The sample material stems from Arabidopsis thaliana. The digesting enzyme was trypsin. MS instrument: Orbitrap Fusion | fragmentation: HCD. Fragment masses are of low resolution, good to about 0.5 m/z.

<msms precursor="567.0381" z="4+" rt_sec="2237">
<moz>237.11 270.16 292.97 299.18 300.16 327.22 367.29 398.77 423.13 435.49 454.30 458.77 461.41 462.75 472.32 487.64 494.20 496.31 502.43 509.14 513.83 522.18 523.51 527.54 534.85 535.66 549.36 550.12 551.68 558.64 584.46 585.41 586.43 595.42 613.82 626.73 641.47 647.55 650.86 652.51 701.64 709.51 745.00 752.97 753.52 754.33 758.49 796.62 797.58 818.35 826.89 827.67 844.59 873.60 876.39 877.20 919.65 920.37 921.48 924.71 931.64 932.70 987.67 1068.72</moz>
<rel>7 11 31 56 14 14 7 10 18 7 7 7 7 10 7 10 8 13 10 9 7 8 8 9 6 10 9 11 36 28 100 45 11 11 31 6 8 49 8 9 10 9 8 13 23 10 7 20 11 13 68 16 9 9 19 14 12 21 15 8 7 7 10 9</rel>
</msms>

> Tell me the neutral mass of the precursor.
Neutral mass = 4 × (m/z − 1.00728) = 2264.123 Da.

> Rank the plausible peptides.
YYTSVFSNHLEKPDPSKPR
Chance of being right: 99%

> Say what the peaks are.
y5^2 at 292.97, a2 at 299.18, b2 at 327.22, y7^2 at 398.77, y11^3 at 435.49, y9^2 at 527.54, y14^3 at 551.68, y5 at 584.46, y5 iso1 at 585.41, y16^3 at 613.82, y11^2 at 652.51, y12^2 at 709.51, y13^2 at 752.97, y7 at 796.62, y7 iso1 at 797.58, y14^2 at 826.89, y15^2 at 876.39, y16^2 at 919.65

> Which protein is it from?
Beta-glucosidase 23 (BGLU23, Q9SR37), residues 345 to 363 (other genes whose proteins hold it: 2).

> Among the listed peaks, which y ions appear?
y5, y7, y9, y11, y12, y13, y14, y15 and y16.